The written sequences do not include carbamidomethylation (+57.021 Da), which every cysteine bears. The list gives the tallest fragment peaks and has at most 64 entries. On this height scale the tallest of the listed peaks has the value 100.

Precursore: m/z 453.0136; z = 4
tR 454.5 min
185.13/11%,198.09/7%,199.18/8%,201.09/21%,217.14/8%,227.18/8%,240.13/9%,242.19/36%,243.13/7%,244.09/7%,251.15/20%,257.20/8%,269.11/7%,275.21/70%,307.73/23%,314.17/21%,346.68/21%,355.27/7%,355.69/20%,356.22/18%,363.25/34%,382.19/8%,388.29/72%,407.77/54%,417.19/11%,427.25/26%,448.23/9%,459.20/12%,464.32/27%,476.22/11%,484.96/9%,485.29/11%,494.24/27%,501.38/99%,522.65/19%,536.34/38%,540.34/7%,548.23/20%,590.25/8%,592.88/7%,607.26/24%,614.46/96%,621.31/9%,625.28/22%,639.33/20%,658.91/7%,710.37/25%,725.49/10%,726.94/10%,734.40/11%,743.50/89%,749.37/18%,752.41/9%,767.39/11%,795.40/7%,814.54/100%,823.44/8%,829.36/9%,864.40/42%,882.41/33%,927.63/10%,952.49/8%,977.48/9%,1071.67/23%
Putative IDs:
#1 DGALHMIGSLAEILLKK, probability 99%
Precursor error: +1.3 ppm
Intensity explained: 81%
Precursor neutral mass: 1808.025 Da
Order not fixed by the main ion series: D1-A3, G8-S9
Peak labels: 275.21 -> y2, 388.29 -> y3, 501.38 -> y4, 614.46 -> y5, 307.73 -> y5^2+, 743.50 -> y6, 814.54 -> y7, 407.77 -> y7^2+, 927.63 -> y8, 464.32 -> y8^2+, 1071.67 -> y10, 536.34 -> y10^2+, 726.94 -> y13^2+, 484.96 -> y13^3+, 522.65 -> y14^3+, 244.09 -> b3, 494.24 -> b5, 625.28 -> b6, 882.41 -> b9, 257.20 -> y2-18, 725.49 -> y6-18, 363.25 -> y6-18^2+, 476.22 -> b5-18, 607.26 -> b6-18, 864.40 -> b9-18, 977.48 -> b10-18, 185.13 -> internal AL, 199.18 -> internal IL-28, 201.09 -> internal AE, 227.18 -> internal IL, 242.19 -> internal LK, 243.13 -> internal EI, 251.15 -> internal LH, 269.11 -> internal HM, 314.17 -> internal LAE, 355.27 -> internal LLK, 356.22 -> internal EIL, 382.19 -> internal LHM, 427.25 -> internal LAEI, 485.29 -> y13^3+ isotope

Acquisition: Species of origin: Homo sapiens. Experimental condition: material: cell lysate tryptic digest; method: 1D RP UHPLC-MS/MS, 600 min gradient. Peptides were produced with trypsin as the protease. Fragmentation = HCD.